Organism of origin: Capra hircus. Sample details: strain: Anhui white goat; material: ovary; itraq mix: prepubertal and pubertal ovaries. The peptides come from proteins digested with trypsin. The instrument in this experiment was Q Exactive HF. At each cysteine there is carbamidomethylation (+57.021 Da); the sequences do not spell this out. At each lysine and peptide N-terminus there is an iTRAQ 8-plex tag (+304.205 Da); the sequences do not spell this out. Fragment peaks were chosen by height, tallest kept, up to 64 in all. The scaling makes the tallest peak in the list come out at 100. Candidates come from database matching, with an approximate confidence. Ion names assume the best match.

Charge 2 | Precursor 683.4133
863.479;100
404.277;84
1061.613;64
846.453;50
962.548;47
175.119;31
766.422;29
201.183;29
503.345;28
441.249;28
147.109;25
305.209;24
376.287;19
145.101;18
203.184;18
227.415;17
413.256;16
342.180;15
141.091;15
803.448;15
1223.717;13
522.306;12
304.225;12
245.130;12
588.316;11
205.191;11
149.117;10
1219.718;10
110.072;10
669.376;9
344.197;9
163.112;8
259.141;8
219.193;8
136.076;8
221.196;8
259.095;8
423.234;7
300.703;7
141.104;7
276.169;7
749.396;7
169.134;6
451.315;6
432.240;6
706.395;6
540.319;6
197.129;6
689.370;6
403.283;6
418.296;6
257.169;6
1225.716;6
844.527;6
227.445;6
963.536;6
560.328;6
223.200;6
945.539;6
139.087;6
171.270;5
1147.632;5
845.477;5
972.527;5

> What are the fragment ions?
y1 +R: 175.119
y2 +T: 276.169
y3 +F: 423.234
y4 +V: 522.306
y5 +F: 669.376
y6 +P: 766.422
y7 +P: 863.479
y7++: 432.240
y8 +V: 962.548
b1 +V: 404.277
b2 +V: 503.345
b5 +PPF: 844.527
y2-NH3: 259.141
y6-NH3: 749.396
y7-H2O: 845.477
y7-NH3: 846.453
a1: 376.287
internal VP-CO: 169.134
internal VP: 197.129
internal PF: 245.130
internal PPF: 342.180
internal PFV: 344.197
internal VPPF: 441.249
internal PPFVF: 588.316
internal PPFVFT: 689.370

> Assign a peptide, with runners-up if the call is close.
VVPPFVFTR
Probability correct: 0.99

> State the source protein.
Tumor suppressor 2, mitochondrial calcium regulator (TUSC2, A0A452FX67), residues 39 to 47; the same sequence is also encoded elsewhere (other genes: 1).

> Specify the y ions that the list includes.
y1, y2, y3, y4, y5, y6, y7 and y8.